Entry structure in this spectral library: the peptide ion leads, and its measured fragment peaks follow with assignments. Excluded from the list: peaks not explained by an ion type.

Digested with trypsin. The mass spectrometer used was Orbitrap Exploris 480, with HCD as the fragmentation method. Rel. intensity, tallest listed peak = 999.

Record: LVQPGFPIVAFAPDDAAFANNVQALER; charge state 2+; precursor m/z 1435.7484
101.071	210	Imm-Q
175.119	109	y1+
185.164	86	a2+
213.160	118	b2+
304.160	107	y2+
310.210	106	internal PIV
341.217	234	b3+
381.249	121	internal PIVA
399.202	89	internal PGFP
417.245	64	y3+
488.284	99	y4+
512.286	265	internal PGFPI
528.317	70	internal PIVAF
611.354	328	internal PGFPIV
614.365	60	a6+
616.342	149	y5+
624.341	118	b6-H2O+
642.358	465	b6+
829.461	132	y7+
852.508	70	b8+
943.509	84	y8+
951.561	85	b9+
1014.531	169	y9+
1022.620	72	b10+
1161.598	124	y10+
1169.672	59	b11+
1232.628	92	y11+
1233.636	103	y11+ 13C
1240.719	121	b12+
1241.715	139	b12+ 13C
1303.680	161	y12+
1418.714	115	y13+
1630.787	672	y15+
1631.780	999	y15+ 13C
1701.843	258	y16+
1848.898	200	y17+
1849.893	437	y17+ 13C
1919.930	230	y18+
1920.931	457	y18+ 13C
2229.142	113	y21+
Confidence in the match: 0.99

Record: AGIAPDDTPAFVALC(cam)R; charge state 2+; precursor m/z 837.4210
120.081	81	Imm-F
175.119	119	y1+
214.156	79	a3+
242.149	844	b3+
282.181	76	internal IAP
285.192	131	a4+
313.187	173	b4+
328.112	119	internal PDD
335.149	69	y2+
429.161	140	internal PDDT
519.269	154	y4+
618.338	95	y5+
681.328	360	y12++
716.849	117	y13++
765.409	98	y6+
933.495	695	y8+
1034.541	195	y9+
1149.573	150	y10+
1361.649	999	y12+
Confidence in the match: 0.99